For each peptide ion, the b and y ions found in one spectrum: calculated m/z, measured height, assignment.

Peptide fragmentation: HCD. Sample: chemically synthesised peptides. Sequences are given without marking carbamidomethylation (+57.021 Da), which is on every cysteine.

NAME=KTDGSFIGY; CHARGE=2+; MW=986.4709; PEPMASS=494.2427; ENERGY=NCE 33
| peak_mz | RelativeIntensity % | label |
| --- | --- | --- |
| 182.081 | 100 | y1 |
| 230.150 | 2 | b2 |
| 239.103 | 85 | y2 |
| 345.177 | 5 | b3 |
| 352.187 | 3 | y3 |
| 402.198 | 3 | b4 |
| 489.230 | 9 | b5 |
| 636.299 | 51 | b6 |
| 749.383 | 25 | b7 |
| 806.404 | 11 | b8 |
END

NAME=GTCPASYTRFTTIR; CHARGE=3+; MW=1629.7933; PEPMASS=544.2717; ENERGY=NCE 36
| peak_mz | RelativeIntensity % | label |
| --- | --- | --- |
| 159.076 | 5 | b2 |
| 175.119 | 16 | y1 |
| 529.293 | 5 | y8 2+ |
| 572.809 | 12 | y9 2+ |
| 608.328 | 22 | y10 2+ |
| 637.367 | 4 | y5 |
| 656.854 | 100 | y11 2+ |
| 728.848 | 3 | b13 2+ |
| 736.869 | 20 | y12 2+ |
END

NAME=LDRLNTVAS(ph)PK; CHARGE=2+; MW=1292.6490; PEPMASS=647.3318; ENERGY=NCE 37
| peak_mz | RelativeIntensity % | label |
| --- | --- | --- |
| 147.113 | 23 | y1 |
| 229.118 | 5 | b2 |
| 244.166 | 85 | y2 |
| 357.201 | 7 | b6 2+ |
| 385.219 | 23 | b3 |
| 411.164 | 5 | y3 |
| 498.303 | 7 | b4 |
| 612.346 | 23 | b5 |
| 713.394 | 55 | b6 |
| 812.462 | 100 | b7 |
| 883.500 | 44 | b8 |
END

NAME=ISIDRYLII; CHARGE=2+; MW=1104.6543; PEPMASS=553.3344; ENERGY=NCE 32
| peak_mz | RelativeIntensity % | label |
| --- | --- | --- |
| 132.102 | 34 | y1 |
| 201.123 | 18 | b2 |
| 245.186 | 28 | y2 |
| 374.703 | 6 | b6 2+ |
| 585.336 | 11 | b5 |
| 748.399 | 31 | b6 |
| 792.461 | 24 | y6 |
| 861.483 | 100 | b7 |
| 905.545 | 59 | y7 |
| 974.567 | 41 | b8 |
| 992.578 | 93 | y8 |
END